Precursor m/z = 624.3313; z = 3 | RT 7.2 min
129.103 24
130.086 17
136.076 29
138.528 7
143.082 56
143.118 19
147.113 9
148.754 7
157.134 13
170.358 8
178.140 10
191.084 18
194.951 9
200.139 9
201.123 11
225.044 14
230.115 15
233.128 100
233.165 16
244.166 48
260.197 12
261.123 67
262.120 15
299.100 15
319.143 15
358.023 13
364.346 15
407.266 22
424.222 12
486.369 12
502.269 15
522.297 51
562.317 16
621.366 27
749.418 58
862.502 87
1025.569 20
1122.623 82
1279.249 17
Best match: SMLNFGVPYLQVDFLK (confidence 0.99)
Mods: none
Formula: C89H135N19O23S
Calculated mass: 1869.9699 Da
Precursor mass error: +1.2 ppm
Explained intensity: 66%
Bond coverage: 9 of 15
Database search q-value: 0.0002
Precursor neutral mass: 1869.972 Da
Peak identities:
233.128  internal PY-28
862.502  y7
1122.623  y9
261.123  internal PY
749.418  y6
522.297  y4
136.076  Y immonium
621.366  y5
129.103  y1-18
407.266  y3
1025.569  y8
191.084  a2
130.086  y1-17
262.120  internal NF
319.143  internal NFG
502.269  internal PYLQ
260.197  y2
147.113  y1

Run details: Sample details: organism: Helicobacter pylori. Protein cleavage by trypsin.